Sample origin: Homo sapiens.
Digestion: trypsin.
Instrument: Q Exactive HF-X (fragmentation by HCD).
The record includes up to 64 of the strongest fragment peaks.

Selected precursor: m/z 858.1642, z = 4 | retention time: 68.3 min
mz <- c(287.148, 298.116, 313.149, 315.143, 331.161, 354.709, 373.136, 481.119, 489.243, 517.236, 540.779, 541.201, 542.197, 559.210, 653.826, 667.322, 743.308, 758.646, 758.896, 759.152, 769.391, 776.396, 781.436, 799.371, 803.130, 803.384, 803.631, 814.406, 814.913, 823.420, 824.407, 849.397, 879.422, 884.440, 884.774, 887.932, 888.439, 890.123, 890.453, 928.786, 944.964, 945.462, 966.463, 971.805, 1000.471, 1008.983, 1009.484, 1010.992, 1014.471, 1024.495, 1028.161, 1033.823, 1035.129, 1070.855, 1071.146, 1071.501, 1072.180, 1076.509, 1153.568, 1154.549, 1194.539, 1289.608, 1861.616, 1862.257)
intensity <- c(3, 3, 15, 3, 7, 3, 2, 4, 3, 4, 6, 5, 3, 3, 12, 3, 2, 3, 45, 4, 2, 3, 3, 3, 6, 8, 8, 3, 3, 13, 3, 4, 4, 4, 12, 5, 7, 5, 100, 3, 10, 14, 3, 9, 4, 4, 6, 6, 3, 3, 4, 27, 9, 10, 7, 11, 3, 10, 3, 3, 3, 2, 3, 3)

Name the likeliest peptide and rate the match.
{"TTQWEDPRTQGLQNEEPLPEGWEIRYTR": "almost certain, 99%"}

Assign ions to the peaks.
{"y22^3+": 890.453, "y12^2+": 758.896, "y25^3+": 1033.823, "b3-H2O": 313.149, "y15^2+ iso1": 945.462, "y13^2+": 823.420, "y10^2+": 653.826, "y15^2+": 944.964, "y26^3+": 1076.509, "y24^3+": 971.805, "y14^2+ iso1": 888.439, "b3": 331.161, "y16^2+ iso1": 1009.484, "y8^2+": 540.779, "y14^2+": 887.932, "b4": 517.236, "y14-NH3^2+": 879.422, "y16^2+": 1008.983, "y16-NH3^2+": 1000.471, "y23^3+": 928.786, "y13-NH3^2+": 814.913, "y5^2+": 354.709, "y13-H2O^2+": 814.406, "b8": 1014.471, "QW internal": 315.143, "QWED internal": 559.210, "QW-CO internal": 287.148, "a4": 489.243, "b6-H2O": 743.308, "NEE internal": 373.136, "y10-NH3": 1289.608}

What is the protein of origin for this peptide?
NEDD4-like E3 ubiquitin-protein ligase WWP1 (WWP1, Q9H0M0), residues 481 to 508.

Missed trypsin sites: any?
Missed sites: 2, after R8 and R25.